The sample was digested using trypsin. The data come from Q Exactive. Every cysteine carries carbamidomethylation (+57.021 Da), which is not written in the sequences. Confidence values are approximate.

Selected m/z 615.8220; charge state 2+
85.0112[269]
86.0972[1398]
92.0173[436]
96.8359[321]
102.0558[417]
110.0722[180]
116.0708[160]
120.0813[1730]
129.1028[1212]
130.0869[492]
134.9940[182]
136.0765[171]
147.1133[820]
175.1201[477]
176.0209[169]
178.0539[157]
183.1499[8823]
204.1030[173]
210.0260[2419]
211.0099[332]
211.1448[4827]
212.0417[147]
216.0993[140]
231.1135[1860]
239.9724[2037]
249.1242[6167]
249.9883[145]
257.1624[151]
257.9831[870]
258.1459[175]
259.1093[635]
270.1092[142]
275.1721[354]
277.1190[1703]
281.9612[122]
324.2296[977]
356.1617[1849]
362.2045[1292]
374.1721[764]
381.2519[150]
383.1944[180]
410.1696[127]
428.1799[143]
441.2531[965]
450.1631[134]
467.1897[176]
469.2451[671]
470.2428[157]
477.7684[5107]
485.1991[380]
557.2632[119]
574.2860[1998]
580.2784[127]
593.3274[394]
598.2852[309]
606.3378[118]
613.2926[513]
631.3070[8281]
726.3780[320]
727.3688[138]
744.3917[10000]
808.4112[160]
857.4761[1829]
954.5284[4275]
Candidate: EFPILGPDSQK
P(correct): 99%
Not ruled out: none found
PTMs: none; Molecular formula: C56H87N13O18; Bonds covered: 8 of 10; Stretches of unproven order: E1-F2, P7-D8
Identified fragments: {"imm L/I": 86.0972, "a1": 102.0558, "imm F": 120.0813, "y1-18": 129.1028, "y1-17": 130.0869, "y1": 147.1133, "internal-PI-28": 183.1499, "internal-PI": 211.1448, "internal-SQ": 216.0993, "a2": 249.1242, "y2-18": 257.1624, "y2-17": 258.1459, "b2-18": 259.1093, "internal-GPD": 270.1092, "y2": 275.1721, "b2": 277.1190, "internal-PIL": 324.2296, "b3-18": 356.1617, "y3": 362.2045, "b3": 374.1721, "internal-PILG": 381.2519, "internal-LGPD": 383.1944, "internal-PDSQ": 428.1799, "b4-18": 469.2451, "y9^2": 477.7684, "y5-17": 557.2632, "y5": 574.2860, "internal-PILGPD": 593.3274, "y6-18": 613.2926, "y6": 631.3070, "y7-18": 726.3780, "y7-17": 727.3688, "y7": 744.3917, "y8": 857.4761, "y9": 954.5284}